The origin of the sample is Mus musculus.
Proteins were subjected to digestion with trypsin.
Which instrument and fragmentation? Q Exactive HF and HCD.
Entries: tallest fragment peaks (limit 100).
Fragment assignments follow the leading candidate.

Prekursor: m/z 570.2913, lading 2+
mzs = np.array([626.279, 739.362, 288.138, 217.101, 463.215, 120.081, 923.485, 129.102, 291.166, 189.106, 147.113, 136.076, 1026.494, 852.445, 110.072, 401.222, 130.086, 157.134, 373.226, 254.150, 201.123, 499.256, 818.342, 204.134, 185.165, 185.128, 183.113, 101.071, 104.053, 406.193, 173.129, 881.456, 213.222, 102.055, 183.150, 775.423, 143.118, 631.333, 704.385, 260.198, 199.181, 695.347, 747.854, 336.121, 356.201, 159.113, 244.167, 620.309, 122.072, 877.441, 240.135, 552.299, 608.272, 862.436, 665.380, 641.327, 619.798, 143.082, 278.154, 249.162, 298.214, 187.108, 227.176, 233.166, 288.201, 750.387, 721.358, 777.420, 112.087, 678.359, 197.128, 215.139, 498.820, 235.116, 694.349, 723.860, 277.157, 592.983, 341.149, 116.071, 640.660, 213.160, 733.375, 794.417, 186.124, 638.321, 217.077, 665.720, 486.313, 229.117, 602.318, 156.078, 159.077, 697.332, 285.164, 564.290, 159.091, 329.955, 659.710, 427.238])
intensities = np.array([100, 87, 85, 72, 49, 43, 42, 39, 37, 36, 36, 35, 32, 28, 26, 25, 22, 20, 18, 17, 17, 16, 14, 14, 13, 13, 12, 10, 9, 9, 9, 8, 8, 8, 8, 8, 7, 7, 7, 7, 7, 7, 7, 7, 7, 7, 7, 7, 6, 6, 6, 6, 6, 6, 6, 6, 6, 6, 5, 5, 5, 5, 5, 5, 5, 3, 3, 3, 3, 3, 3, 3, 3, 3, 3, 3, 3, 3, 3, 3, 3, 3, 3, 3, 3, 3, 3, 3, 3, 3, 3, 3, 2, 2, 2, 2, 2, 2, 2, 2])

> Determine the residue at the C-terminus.
Lysine (K).

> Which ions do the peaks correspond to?
147.113,y1
204.134,y2
291.166,y3
406.193,y4
463.215,y5
626.279,y6
739.362,y7
852.445,y8
923.485,y9
1026.494,y10
217.101,b2
288.138,b3
401.222,b4
129.102,y1-H2O
130.086,y1-NH3
186.124,y2-H2O
187.108,y2-NH3
608.272,y6-H2O
721.358,y7-H2O
189.106,a2
373.226,a4
157.134,internal AL-CO
185.128,internal AL
199.181,internal LL-CO
227.176,internal LL
249.162,internal LY-CO
277.157,internal LY
298.214,internal ALL
336.121,internal YGD
136.076,Y immonium

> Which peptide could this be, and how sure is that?
LCALLYGDSGK (0.99)

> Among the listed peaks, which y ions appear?
y1, y2, y3, y4, y5, y6, y7, y8, y9 and y10.

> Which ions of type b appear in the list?
b2, b3 and b4.

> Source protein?
Glutamate decarboxylase 2 (Gad2, P48320), residues 44 to 54.